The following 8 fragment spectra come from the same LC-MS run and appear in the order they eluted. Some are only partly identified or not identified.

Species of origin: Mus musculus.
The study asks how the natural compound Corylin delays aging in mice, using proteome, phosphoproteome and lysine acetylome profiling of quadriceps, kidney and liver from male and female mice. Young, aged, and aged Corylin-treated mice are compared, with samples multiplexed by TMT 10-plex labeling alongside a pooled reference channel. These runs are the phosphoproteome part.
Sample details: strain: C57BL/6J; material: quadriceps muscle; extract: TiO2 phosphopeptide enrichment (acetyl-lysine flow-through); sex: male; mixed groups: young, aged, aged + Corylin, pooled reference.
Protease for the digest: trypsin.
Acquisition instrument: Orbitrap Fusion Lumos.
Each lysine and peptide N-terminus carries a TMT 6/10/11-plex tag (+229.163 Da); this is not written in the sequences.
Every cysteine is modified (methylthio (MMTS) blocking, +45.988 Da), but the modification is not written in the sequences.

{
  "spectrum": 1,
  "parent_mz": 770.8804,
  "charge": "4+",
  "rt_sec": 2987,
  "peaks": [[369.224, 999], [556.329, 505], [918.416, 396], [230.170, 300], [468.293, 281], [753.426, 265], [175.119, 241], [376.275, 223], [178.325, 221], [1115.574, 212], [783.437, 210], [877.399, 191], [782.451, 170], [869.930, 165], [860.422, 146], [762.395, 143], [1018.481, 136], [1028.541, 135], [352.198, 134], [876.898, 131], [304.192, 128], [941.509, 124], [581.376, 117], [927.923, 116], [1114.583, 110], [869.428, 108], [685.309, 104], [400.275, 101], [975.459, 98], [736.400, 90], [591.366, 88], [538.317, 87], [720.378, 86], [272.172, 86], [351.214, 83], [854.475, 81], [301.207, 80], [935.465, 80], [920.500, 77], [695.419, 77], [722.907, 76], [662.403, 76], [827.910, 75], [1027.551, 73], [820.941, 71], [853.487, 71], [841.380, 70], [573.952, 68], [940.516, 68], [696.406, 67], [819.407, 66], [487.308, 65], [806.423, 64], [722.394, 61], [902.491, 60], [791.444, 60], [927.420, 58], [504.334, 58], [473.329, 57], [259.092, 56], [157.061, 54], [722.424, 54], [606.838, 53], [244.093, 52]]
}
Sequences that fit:
- AVSS(ph)PPTS(ph)PRPGSAATISSSASNIVPPR: 0.85
- AVSS(ph)PPT(ph)SPRPGSAATISSSASNIVPPR: 0.10
Localization is not certain.
Modifications: phosphorylation on S4 and phosphorylation on S8 | Intensity explained: 57%
Annotated peaks for the leading candidate:
y1 175.119
y2 272.172
y3 369.224
y4 468.293
y5 581.376
y6 695.419
y7 782.451
y8 853.487
y9 940.516
y10 1027.551
y11 1114.583
b1 301.207
b2 400.275
b3 487.308
b10++ 685.309
b14++ 841.380
b15++ 876.898
b16++ 927.420
y3-H2O 351.214
y3-NH3 352.198
b4-H3PO4 556.329
b8-H3PO4 1018.481
b15-H3PO4++ 827.910
b16-H2O++ 918.416
b17-NH3++ 975.459
intact tag 230.170
b15++ M+1 877.399
b16++ M+1 927.923

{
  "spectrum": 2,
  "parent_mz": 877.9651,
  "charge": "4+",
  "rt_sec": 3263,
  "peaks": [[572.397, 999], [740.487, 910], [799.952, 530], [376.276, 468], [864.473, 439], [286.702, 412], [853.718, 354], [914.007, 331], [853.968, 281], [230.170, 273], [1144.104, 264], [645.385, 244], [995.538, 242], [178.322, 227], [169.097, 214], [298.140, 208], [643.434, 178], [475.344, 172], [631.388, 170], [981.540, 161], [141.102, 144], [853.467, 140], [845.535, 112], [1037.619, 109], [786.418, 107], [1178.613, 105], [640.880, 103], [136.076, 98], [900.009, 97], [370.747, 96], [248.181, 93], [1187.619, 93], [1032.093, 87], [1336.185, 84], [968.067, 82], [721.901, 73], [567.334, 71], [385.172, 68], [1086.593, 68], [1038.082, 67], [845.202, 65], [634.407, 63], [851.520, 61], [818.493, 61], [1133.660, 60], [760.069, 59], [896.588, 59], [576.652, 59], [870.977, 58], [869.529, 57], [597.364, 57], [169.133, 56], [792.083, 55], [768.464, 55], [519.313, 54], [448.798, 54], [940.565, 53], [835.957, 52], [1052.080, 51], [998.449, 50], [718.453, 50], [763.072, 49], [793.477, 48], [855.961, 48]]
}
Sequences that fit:
- RGPARPSLPGAPPDEVYLS(ph)DSPAEPAPVK: 0.90
- RGPARPSLPGAPPDEVYLSDS(ph)PAEPAPVK: 0.10
Localization is not certain.
Modifications: phosphorylation on S19 | Intensity explained: 76%
Annotated peaks for the leading candidate:
y1 376.276
y2 475.344
y3 572.397
y3++ 286.702
y4 643.434
y5 740.487
y5++ 370.747
y6 869.529
y7 940.565
y8 1037.619
y8++ 519.313
b11++ 645.385
b14++ 799.952
b15++ 864.473
b15+++ 576.652
b16++ 914.007
b17++ 995.538
b18++ 1052.080
y6-H2O 851.520
b15-NH3++ 855.961
b19-H3PO4++ 1086.593
b20-H3PO4++ 1144.104
b21-H3PO4++ 1187.619
b24-H3PO4++ 1336.185
prec-H3PO4++++ 853.467
int PA-CO 141.102
int PA 169.097
int PAE 298.140
int SPAE 385.172
imm Y 136.076
intact tag 230.170
prec-H3PO4++++ M+1 853.718
prec-H3PO4++++ M+2 853.968

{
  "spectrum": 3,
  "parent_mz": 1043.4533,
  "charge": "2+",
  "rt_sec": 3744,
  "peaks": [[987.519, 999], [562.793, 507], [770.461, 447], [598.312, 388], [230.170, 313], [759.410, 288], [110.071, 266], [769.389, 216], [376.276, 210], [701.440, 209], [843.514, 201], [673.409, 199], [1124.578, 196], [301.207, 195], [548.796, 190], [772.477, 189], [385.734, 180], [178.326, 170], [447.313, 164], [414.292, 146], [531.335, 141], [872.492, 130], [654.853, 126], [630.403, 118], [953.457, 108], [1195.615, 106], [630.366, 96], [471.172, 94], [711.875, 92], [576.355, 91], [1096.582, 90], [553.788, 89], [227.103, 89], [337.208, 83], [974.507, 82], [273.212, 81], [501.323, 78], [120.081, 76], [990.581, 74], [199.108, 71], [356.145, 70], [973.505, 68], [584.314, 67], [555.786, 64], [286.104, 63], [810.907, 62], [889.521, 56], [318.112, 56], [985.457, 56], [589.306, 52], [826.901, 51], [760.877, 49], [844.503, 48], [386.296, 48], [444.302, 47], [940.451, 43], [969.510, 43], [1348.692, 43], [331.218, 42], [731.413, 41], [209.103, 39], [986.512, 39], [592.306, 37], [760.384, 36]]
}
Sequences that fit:
- AISEELDHALNDMTS(ph)M: 0.60
- AISEELDHALNDMT(ph)SM: 0.35
Localization is not certain.
Annotated peaks for the leading candidate:
b1 301.207
b2 414.292
b3 501.323
b4 630.366
b5 759.410
b6 872.492
b7 987.519
b8 1124.578
b8++ 562.793
b9 1195.615
b9++ 598.312
b10++ 654.853
b11++ 711.875
b12++ 769.389
b7-H2O 969.510
b8-H2O++ 553.788
b9-H2O++ 589.306
b12-H2O++ 760.384
b12-NH3++ 760.877
a1 273.212
a2 386.296
a5 731.413
a6 844.503
a8 1096.582
int HA 209.103
imm H 110.071
intact tag 230.170

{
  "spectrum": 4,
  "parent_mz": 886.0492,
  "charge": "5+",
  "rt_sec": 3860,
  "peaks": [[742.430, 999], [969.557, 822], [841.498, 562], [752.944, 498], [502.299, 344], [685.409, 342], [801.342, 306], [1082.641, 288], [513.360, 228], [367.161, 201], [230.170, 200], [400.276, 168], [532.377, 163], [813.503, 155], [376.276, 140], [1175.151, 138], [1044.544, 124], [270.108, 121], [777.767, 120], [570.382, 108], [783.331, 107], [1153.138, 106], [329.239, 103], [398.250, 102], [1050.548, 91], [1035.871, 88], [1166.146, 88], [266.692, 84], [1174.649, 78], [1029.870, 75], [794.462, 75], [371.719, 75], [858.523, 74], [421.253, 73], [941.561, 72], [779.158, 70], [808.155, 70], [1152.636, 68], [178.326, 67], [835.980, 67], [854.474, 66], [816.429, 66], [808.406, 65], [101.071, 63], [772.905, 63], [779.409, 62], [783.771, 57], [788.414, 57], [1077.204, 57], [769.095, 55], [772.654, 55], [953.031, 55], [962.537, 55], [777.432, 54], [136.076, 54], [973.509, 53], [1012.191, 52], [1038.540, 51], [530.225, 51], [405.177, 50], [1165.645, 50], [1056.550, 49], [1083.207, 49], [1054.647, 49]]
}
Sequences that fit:
- VALGDGVQLPPGDYSTT(ph)PGGTLFSTT(ph)PGGTRIIYDRK: 0.40
- VALGDGVQLPPGDYS(ph)TTPGGTLFSTT(ph)PGGTRIIYDRK: 0.15
- VALGDGVQLPPGDY(ph)STTPGGTLFSTT(ph)PGGTRIIYDRK: 0.15
- VALGDGVQLPPGDYST(ph)TPGGTLFSTT(ph)PGGTRIIYDRK: 0.05
- another sequence or form: 0.25
Localization is not certain.
Annotated peaks for the leading candidate:
y1 376.276
y2 532.377
y2++ 266.692
y7+++ 398.250
y11++ 752.944
y11+++ 502.299
b1 329.239
b2 400.276
b3 513.360
b4 570.382
b5 685.409
b6 742.430
b7 841.498
b8 969.557
b9 1082.641
y12-H3PO4++ 794.462
y20-H3PO4++ 1174.649
a7 813.503
a8 941.561
a9 1054.647
int PGD 270.108
int PPGD 367.161
int PPGDY 530.225
imm Q 101.071
imm Y 136.076
intact tag 230.170
y20-H3PO4++ M+1 1175.151

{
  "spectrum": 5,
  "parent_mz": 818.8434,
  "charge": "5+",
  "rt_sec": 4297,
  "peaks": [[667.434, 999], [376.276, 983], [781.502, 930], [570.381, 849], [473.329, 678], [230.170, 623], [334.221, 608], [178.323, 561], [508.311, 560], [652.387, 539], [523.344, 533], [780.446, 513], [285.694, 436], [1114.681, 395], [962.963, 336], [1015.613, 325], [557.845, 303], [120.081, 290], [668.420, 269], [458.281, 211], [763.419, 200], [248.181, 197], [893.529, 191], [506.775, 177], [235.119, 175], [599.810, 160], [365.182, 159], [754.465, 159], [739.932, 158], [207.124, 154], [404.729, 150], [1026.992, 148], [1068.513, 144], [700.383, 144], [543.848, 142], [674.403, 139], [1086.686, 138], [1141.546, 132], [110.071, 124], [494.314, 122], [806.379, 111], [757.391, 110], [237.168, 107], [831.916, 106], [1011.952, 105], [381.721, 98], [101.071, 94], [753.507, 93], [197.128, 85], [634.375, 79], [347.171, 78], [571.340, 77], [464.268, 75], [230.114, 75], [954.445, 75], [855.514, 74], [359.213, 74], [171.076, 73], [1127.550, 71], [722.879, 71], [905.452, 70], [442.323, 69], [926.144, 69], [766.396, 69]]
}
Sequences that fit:
- EVPLLPHVPPTS(ph)PPKS(ph)PVSDTLSGALTSPPPK: 0.45
- EVPLLPHVPPTS(ph)PPKSPVSDTLS(ph)GALTSPPPK: 0.15
- EVPLLPHVPPTS(ph)PPKSPVS(ph)DTLSGALTSPPPK: 0.10
- EVPLLPHVPPTS(ph)PPKSPVSDT(ph)LSGALTSPPPK: 0.05
- another sequence or form: 0.25
Localization is not certain.
Annotated peaks for the leading candidate:
y1 376.276
y2 473.329
y2++ 237.168
y3 570.381
y3++ 285.694
y4 667.434
y4++ 334.221
y5 754.465
y6 855.514
b1 359.213
b2 458.281
b4 668.420
b5 781.502
b7 1015.613
b7++ 508.311
b8 1114.681
b8++ 557.845
b12-H3PO4++ 739.932
a5 753.507
a8 1086.686
int VP 197.128
int PH-CO 207.124
int PH 235.119
imm H 110.071
intact tag 230.170

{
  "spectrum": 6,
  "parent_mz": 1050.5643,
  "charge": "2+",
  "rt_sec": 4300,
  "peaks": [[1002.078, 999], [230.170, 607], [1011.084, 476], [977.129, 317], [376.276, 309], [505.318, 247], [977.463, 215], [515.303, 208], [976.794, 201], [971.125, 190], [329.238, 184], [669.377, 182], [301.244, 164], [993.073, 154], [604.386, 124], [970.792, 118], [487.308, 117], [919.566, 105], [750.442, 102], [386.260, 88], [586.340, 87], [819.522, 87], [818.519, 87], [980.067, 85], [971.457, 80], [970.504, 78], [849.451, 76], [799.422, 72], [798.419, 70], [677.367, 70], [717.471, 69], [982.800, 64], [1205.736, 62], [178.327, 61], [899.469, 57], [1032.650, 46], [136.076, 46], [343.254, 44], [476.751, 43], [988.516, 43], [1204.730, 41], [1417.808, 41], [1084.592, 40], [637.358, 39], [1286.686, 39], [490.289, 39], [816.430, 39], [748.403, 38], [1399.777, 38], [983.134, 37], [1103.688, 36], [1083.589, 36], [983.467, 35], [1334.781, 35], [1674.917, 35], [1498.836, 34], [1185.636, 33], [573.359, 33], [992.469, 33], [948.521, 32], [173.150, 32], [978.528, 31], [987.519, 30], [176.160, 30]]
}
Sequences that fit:
- VGEAT(ph)ETALTTLVEK: 0.70
- VGEATET(ph)ALTTLVEK: 0.30
Localization is not certain.
Annotated peaks for the leading candidate:
y1 376.276
y2 505.318
y3 604.386
y4 717.471
y5 818.519
y6 919.566
y7 1032.650
y8 1103.688
y9 1204.730
b1 329.238
b2 386.260
b3 515.303
b4 586.340
b5-H3PO4 669.377
b6-H3PO4 798.419
b7-H3PO4 899.469
b8-H3PO4 970.504
b9-H3PO4 1083.589
a1 301.244
a3 487.308
intact tag 230.170
b6-H3PO4 M+1 799.422
y5 M+1 819.522
b9-H3PO4 M+1 1084.592

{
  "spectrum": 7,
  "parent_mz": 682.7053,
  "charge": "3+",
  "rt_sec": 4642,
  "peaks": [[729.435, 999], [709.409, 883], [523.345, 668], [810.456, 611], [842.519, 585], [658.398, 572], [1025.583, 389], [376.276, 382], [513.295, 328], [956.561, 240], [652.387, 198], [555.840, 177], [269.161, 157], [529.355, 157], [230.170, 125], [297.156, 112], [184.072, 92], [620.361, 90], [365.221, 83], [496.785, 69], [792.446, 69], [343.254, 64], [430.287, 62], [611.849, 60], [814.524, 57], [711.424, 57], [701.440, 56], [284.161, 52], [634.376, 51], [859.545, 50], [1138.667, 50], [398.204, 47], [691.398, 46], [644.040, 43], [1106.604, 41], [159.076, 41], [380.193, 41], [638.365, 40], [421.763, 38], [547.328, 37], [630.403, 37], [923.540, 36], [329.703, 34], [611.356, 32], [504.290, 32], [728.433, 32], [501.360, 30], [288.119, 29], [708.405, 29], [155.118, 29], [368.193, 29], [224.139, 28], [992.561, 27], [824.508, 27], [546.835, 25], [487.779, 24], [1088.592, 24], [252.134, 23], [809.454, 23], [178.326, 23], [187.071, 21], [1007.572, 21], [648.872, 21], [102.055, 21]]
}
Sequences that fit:
- LSVEALNS(ph)LTGEFK: 0.99
Modifications: phosphorylation on S8 | Intensity explained: 78%
Annotated peaks:
y1 376.276
y2 523.345
y3 652.387
y4 709.409
y5 810.456
y6 923.540
b1 343.254
b2 430.287
b3 529.355
b4 658.398
b5 729.435
b6 842.519
b7 956.561
y3-H2O 634.376
y4-H2O 691.398
y5-H2O 792.446
y7-H3PO4 992.561
y7-H3PO4++ 496.785
y8-H3PO4 1106.604
b5-H2O 711.424
b6-H2O 824.508
b8-H3PO4 1025.583
b9-H3PO4 1138.667
a3 501.360
a4 630.403
a5 701.440
a6 814.524
int TG 159.076
int GE 187.071
int TGE 288.119
imm E 102.055
intact tag 230.170

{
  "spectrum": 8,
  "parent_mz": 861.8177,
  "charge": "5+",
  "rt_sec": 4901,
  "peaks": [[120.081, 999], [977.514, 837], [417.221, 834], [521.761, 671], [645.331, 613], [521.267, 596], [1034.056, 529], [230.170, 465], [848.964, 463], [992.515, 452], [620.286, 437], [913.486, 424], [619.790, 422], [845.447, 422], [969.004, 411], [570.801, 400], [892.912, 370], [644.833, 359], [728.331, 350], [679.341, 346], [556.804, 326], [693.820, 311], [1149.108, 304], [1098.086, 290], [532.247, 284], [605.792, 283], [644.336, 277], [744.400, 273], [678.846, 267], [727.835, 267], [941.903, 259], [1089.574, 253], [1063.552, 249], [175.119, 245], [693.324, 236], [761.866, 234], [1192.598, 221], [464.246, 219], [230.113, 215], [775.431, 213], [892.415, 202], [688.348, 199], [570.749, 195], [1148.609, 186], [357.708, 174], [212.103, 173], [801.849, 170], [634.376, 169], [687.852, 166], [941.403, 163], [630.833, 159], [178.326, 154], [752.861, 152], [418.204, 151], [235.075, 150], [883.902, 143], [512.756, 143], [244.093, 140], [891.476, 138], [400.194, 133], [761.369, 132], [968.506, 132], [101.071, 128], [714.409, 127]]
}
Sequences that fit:
- RAGAEGSS(ph)NVFSM(ox)FDQTQIQEFKEAFTVIDQNR: 0.55
- RAGAEGS(ph)SNVFSM(ox)FDQTQIQEFKEAFTVIDQNR: 0.40
Localization is not certain.
Annotated peaks for the leading candidate:
y1 175.119
y3 417.221
y4 532.247
y5 645.331
y6 744.400
y7 845.447
y8 992.515
y9 1063.552
y10 1192.598
y11++ 775.431
y12++ 848.964
y13++ 913.486
y14++ 977.514
y15++ 1034.056
y16++ 1098.086
y17++ 1148.609
b5 714.409
b5++ 357.708
b10++ 619.790
b11++ 693.324
b15++ 941.403
y3-NH3 400.194
y14-H2O++ 968.506
y14-NH3++ 969.004
y16-NH3++ 1089.574
b8-H3PO4++ 464.246
b9-H3PO4++ 521.267
b10-H3PO4++ 570.801
b11-H3PO4++ 644.336
b12-H3PO4++ 687.852
b12-H2O++ 727.835
b12-NH3++ 728.331
b13-H3PO4++ 761.369
b13-NH3++ 801.849
b15-H3PO4++ 892.415
int QT-H2O 212.103
int QT 230.113
int SM(ox) 235.075
int DQ 244.093
int EFK 634.376
imm Q 101.071
imm F 120.081
intact tag 230.170
b11-H3PO4++ M+1 644.833
b12-H3PO4++ M+1 688.348
b11++ M+1 693.820
b13-H3PO4++ M+1 761.866
b15-H3PO4++ M+1 892.912
b15++ M+1 941.903
y17++ M+1 1149.108